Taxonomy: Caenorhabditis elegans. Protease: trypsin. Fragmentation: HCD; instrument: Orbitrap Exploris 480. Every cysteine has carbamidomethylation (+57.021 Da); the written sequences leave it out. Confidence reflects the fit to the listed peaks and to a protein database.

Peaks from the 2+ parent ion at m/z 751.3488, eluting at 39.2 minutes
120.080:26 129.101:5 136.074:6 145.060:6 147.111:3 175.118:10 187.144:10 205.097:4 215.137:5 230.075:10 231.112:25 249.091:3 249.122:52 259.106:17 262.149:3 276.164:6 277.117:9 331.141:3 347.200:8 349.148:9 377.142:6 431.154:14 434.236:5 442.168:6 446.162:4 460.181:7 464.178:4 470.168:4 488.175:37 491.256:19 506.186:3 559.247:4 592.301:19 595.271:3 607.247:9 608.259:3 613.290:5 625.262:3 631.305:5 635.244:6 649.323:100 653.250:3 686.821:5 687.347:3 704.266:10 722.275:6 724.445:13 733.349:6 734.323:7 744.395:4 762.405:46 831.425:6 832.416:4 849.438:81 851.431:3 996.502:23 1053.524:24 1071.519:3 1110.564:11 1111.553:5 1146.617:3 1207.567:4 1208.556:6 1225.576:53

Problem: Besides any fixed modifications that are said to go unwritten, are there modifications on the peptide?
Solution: Yes. Modification entry: deamidation on N3.

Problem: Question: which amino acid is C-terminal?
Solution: R (arginine).

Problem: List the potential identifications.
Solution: EFN[+0.9840]GGFSLGTGSATR, 99%

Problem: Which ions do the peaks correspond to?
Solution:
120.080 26 imm(F)
129.101 5 none
136.074 6 none
145.060 6 GS internal
147.111 3 none
175.118 10 y1
187.144 10 none
205.097 4 GF internal
215.137 5 none
230.075 10 N[+0.9840]GG internal
231.112 25 none
249.091 3 none
249.122 52 a2
259.106 17 b2-18
262.149 3 none
276.164 6 y2
277.117 9 b2
331.141 3 none
347.200 8 y3
349.148 9 GGFS internal
377.142 6 FN[+0.9840]GG internal
431.154 14 b4-18
434.236 5 y4
442.168 6 none
446.162 4 none
460.181 7 none
464.178 4 none
470.168 4 none
488.175 37 b5-18
491.256 19 y5
506.186 3 b5
559.247 4 none
592.301 19 y6
595.271 3 none
607.247 9 none
608.259 3 none
613.290 5 y13^2
625.262 3 a6
631.305 5 y7-18
635.244 6 b6-18
649.323 100 y7
653.250 3 b6
686.821 5 y14^2
687.347 3 none
704.266 10 none
722.275 6 b7-18
724.445 13 none
733.349 6 none
734.323 7 none
744.395 4 y8-18
762.405 46 y8
831.425 6 y9-18
832.416 4 y9-17
849.438 81 y9
851.431 3 none
996.502 23 y10
1053.524 24 y11
1071.519 3 none
1110.564 11 none
1111.553 5 none
1146.617 3 none
1207.567 4 y13-18
1208.556 6 y13-17
1225.576 53 y13

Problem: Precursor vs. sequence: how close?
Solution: Calc. m/z 751.3495, error -1.0 ppm.

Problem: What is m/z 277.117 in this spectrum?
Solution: Peak at m/z 277.117, assigned b2: the first 2 residues (EF), charge 1+.